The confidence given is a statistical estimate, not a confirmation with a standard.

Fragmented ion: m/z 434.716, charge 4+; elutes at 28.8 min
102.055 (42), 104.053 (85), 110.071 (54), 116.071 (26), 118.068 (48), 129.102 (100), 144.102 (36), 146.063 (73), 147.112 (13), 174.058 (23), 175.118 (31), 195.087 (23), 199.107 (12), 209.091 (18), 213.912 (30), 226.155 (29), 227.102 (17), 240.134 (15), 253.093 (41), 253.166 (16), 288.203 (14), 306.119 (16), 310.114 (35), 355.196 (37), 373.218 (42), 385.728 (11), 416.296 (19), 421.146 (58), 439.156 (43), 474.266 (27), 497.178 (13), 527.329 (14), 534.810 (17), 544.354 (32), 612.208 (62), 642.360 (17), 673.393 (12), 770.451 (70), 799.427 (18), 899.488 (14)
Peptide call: (ac)-MEGHDPKEPEQLRK (prob. 0.99)
Modified residues: acetylation on the N-terminus
Explained intensity: 58%
Bond coverage: 9 of 13
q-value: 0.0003
Source protein: Heterogeneous nuclear ribonucleoprotein A3 (Gm6793, B2RXM2)
Location: 1-14
Fragment annotation:
mz,ion
129.102,y1-18
104.053,imm. M
146.063,a1
770.451,y6
612.208,b5
110.071,imm. H
439.156,internal-EGHD
102.055,imm. E
355.196,internal-PKE
310.114,internal-GHD
544.354,y4
174.058,b1
416.296,y3
527.329,y4-17
899.488,y7
147.112,y1
497.178,b4
673.393,y5
385.728,y6(2+)

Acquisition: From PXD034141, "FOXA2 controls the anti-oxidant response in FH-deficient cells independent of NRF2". This one is from Mus musculus. Experimental condition: strain: Fh1-/- clone 1 cell line; material: cells; genotype: Fh1 knockout; time: 48 hours culture; extract: RIME immunoprecipitation, on-bead tryptic digest. Proteins were proteolysed with trypsin. Acquisition details: instrument Q Exactive HF, fragmentation HCD.